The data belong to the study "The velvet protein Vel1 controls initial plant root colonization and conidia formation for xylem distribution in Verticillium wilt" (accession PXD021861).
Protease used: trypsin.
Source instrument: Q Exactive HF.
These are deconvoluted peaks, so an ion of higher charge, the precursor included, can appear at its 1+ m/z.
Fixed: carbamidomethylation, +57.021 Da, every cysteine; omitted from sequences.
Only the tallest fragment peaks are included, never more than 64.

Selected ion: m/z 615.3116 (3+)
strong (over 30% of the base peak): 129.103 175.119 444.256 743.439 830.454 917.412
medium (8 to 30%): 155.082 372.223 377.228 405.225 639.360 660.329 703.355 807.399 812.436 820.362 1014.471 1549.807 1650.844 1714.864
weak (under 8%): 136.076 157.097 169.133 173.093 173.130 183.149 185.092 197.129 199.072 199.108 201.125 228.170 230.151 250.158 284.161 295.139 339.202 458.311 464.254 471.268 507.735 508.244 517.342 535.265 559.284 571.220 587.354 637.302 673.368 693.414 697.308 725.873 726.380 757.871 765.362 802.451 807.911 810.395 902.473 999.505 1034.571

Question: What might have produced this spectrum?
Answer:
1. GPLHPIQSPPCTDPTAR (confidence 0.99)

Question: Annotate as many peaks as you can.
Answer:
155.082 b2
157.097 int(SP-CO)
173.093 int(TA)
175.119 y1
185.092 int(SP)
199.108 int(PT)
250.158 b3-H2O
339.202 int(PIQ)
377.228 a4
405.225 b4
444.256 y4
464.254 b9^2+
507.735 y9^2+
559.284 y5
571.220 int(PPCTD)
660.329 y6
812.436 b8-H2O
820.362 y7
830.454 b8
917.412 y8
1014.471 y9